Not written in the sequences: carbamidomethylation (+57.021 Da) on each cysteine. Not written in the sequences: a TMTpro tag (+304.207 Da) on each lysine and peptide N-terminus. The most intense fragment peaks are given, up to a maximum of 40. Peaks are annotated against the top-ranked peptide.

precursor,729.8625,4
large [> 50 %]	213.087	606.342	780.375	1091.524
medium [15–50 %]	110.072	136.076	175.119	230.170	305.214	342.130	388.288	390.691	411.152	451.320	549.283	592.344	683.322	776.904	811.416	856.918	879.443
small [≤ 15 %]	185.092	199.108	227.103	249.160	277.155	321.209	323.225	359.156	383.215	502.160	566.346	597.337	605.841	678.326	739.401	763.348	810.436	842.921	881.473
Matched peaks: 175.119 -> y1 | 383.215 -> y3 | 683.322 -> y6 | 780.375 -> y7 | 390.691 -> y7²⁺ | 879.443 -> y8 | 1091.524 -> y10 | 549.283 -> b2 | 678.326 -> b3 | 606.342 -> b5²⁺ | 776.904 -> b8²⁺ | 856.918 -> b9²⁺ | 763.348 -> y7-NH3 | 597.337 -> b5-H2O²⁺ | 185.092 -> internal-PD-CO | 199.108 -> internal-PE-CO | 213.087 -> internal-PD | 227.103 -> internal-PE | 342.130 -> internal-PED | 502.160 -> internal-PEDC | 110.072 -> imm(H) | 305.214 -> tag ion
What it could be:
- EDETKPEDCIPDVPGNEHAR (0.99)
Chemical formula: C110[13C]14H196N30[15N]4O44S; Mass error: -0.3 ppm; From protein: Retinitis pigmentosa 9 protein (RP9, Q8TA86); Species: Homo sapiens; Precursor neutral mass: 2915.421 Da

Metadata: Taxonomy: Homo sapiens. Sample conditions: strain: PC3; fraction: 18. Proteins were digested with trypsin. Which instrument and fragmentation? Q Exactive and HCD.